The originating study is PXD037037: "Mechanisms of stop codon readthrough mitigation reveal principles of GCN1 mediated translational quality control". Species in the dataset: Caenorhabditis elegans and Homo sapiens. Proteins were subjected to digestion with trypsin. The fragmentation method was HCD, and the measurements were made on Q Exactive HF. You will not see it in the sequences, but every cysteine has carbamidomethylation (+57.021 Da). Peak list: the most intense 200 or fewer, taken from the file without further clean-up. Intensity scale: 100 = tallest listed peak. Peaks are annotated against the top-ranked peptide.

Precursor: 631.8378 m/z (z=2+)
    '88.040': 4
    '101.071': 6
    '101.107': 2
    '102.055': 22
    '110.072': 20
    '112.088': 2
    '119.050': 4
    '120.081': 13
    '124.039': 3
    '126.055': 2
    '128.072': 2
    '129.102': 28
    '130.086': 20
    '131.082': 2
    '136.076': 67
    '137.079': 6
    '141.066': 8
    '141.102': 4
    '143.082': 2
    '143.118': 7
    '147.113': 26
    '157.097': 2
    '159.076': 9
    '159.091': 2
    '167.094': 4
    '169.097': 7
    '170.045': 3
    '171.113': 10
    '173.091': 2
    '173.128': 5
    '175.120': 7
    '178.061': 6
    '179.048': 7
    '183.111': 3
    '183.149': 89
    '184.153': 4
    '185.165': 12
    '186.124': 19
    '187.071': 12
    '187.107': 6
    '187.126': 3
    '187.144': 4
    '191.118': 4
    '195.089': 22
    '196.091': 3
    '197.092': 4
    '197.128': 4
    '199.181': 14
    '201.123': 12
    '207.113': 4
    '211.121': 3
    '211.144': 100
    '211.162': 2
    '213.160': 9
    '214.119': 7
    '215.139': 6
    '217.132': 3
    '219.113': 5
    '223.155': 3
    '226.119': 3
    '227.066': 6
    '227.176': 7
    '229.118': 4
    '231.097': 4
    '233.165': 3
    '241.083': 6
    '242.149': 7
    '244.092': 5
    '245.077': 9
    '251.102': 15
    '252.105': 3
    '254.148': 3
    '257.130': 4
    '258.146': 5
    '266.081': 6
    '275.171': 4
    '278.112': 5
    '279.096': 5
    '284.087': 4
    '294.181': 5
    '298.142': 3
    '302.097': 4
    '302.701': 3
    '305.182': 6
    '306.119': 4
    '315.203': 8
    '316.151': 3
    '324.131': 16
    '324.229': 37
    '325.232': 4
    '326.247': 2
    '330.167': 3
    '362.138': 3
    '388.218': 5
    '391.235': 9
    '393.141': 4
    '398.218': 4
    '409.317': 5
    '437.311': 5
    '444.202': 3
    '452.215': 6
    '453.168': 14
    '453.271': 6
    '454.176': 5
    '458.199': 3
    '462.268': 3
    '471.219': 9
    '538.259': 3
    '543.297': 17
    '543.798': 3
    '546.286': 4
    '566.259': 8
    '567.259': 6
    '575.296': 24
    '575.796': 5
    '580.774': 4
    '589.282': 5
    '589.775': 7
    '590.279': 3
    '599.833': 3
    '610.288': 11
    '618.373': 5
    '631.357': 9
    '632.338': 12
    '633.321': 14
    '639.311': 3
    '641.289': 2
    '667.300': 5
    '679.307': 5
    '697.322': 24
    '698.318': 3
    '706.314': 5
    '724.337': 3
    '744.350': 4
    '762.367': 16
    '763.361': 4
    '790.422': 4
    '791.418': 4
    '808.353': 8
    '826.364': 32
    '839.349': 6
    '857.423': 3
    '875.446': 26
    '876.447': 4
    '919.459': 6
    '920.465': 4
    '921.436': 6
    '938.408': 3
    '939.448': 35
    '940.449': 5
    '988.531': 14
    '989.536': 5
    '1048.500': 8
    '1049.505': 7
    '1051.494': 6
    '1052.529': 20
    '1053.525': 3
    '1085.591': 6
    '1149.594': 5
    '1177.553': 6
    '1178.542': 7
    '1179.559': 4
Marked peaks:
m/z 147.11: y1
m/z 305.18: y3
m/z 452.22: y4
m/z 610.29: y6
m/z 697.32: y7
m/z 826.36: y8
m/z 939.45: y9
m/z 1052.53: y10
m/z 1149.59: y11
m/z 575.30: y11 2+
m/z 211.14: b2
m/z 324.23: b3
m/z 437.31: b4
m/z 129.10: y1-H2O
m/z 130.09: y1-NH3
m/z 388.22: y4-CH4SO
m/z 546.29: y6-CH4SO
m/z 633.32: y7-CH4SO
m/z 679.31: y7-H2O
m/z 762.37: y8-CH4SO
m/z 808.35: y8-H2O
m/z 875.45: y9-CH4SO
m/z 921.44: y9-H2O
m/z 988.53: y10-CH4SO
m/z 1085.59: y11-CH4SO
m/z 543.30: y11-CH4SO 2+
m/z 183.15: a2
m/z 409.32: a4
m/z 330.17: int LES
m/z 453.27: int PLLE
m/z 101.11: imm K
m/z 102.06: imm E
m/z 184.15: a2 M+1
m/z 325.23: b3 M+1
m/z 543.80: y11-CH4SO 2+ M+1
m/z 575.80: y11 2+ M+1
m/z 876.45: y9-CH4SO M+1
m/z 940.45: y9 M+1
m/z 989.54: y10-CH4SO M+1
m/z 1053.53: y10 M+1
Sequence: LPLLESGTM[+15.9949]GTK
Match probability: 0.99
Modified residues: oxidation on M9
From protein: E1 ubiquitin-activating enzyme (uba-1, Q27481)
Residues: 642-653
Taxon: Caenorhabditis elegans
Order not shown by the fragments: G7-T8, G10-T11
Probable co-eluting peptide: GHEELTGEDYNVEEEGDRAPFK [z=4] - b2 195.09, y2 294.18, b3 324.13, y3 391.24, y4 462.27, b5 566.26, y5 618.37, y7 790.42, y8 919.46, y10 1177.55